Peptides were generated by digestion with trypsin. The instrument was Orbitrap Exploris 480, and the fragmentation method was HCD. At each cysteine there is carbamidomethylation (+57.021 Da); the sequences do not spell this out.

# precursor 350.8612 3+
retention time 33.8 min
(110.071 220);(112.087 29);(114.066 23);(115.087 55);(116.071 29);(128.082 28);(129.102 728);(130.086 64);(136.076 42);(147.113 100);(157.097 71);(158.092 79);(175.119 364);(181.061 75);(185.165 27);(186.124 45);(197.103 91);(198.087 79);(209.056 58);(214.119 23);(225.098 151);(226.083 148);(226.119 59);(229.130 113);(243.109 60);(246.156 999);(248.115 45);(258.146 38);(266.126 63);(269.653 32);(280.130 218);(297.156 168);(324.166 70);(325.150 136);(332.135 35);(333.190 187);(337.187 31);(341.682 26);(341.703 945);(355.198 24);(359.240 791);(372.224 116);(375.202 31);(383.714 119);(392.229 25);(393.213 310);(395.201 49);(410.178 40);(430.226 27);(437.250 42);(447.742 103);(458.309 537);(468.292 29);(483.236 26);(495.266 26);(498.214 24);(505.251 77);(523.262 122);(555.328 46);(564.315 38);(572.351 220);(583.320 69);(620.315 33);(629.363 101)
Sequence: GVGAHGSLPQK
P(correct): 99%
Other candidates: nothing close
PTMs: none; Precursor error: -0.0 ppm; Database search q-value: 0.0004; Precursor neutral mass: 1049.562 Da; Order taken from the database: G1-V2, G6-L8, P9-Q10
What each peak is:
129.102: a2
110.071: immonium H
383.714: y7++
372.224: y3
447.742: y9++
629.363: y6
147.113: y1
157.097: b2
130.086: y1-NH3
266.126: int. GAH
395.201: int. HGSL
186.124: a3
258.146: y2-NH3
375.202: y7-NH3++
355.198: y3-NH3
214.119: b3